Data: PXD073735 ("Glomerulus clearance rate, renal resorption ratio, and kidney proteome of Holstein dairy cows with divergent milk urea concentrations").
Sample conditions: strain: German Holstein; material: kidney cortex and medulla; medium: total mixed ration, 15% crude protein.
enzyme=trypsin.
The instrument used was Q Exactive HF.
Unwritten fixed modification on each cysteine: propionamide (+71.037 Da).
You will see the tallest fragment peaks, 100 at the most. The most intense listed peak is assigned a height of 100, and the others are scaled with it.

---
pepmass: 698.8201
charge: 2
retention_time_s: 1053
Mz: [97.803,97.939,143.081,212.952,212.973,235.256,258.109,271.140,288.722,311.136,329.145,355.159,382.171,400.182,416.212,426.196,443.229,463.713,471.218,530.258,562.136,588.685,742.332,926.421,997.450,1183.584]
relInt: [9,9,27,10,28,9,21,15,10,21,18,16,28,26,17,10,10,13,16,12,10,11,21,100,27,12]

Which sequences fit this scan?
1. AAEGAAPSPDNPGDK, probability 0.99

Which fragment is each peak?
143.081	b2
258.109	int AEG
311.136	b4-18
329.145	b4
382.171	b5-18
400.182	b5
416.212	y4
463.713	y9^2+
471.218	b6
530.258	y5
742.332	y7
926.421	y9
997.450	y10

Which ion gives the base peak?
For m/z 926.421, the assignment is y9: the last 9 residues (PSPDNPGDK), charge 1+.

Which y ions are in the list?
y4, y5, y7, y9 and y10.

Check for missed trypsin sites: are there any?
There are none.

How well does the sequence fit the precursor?
The theoretical m/z is 698.8206, which gives an error of -0.7 ppm.